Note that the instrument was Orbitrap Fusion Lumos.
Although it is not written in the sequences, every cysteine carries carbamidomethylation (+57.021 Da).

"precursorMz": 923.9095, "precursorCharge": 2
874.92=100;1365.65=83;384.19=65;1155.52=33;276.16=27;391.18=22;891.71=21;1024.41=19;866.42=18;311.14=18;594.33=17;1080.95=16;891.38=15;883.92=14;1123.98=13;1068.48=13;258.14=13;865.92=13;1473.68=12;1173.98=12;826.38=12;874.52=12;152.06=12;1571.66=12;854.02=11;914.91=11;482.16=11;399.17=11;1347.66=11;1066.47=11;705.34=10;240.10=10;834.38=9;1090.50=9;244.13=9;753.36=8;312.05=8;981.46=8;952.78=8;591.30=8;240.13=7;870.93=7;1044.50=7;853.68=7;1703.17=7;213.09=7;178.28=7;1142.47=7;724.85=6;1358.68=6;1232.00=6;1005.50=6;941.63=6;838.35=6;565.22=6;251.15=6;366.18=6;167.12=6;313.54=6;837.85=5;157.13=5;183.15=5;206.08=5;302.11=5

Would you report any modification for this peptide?
Yes, the following: phosphorylation on T4.

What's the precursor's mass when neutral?
First m/z − 1.00728, then × 2: 1845.804 Da.

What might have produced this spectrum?
KDGT[Phospho]PISSFENSIDEK
ID confidence: 0.99

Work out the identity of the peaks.
ion	m/z
b2	244.13
y2-H2O	258.14
y2	276.16
b4-H3PO4	384.19
y3	391.18
b4	482.16
y5	591.30
b6-H3PO4	594.33
y6	705.34
y13-H3PO4²⁺	724.85
y14-H3PO4²⁺	753.36
y7	834.38
precursor-H3PO4²⁺	874.92
precursor-H2O²⁺	914.91
y8	981.46
b10-H3PO4	1044.50
y9	1068.48
b10	1142.47
y10	1155.52
y12	1365.65
b14-H3PO4	1473.68
b14	1571.66

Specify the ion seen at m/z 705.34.
Peak at m/z 705.34, assigned y6: the last 6 residues (NSIDEK), charge 1+.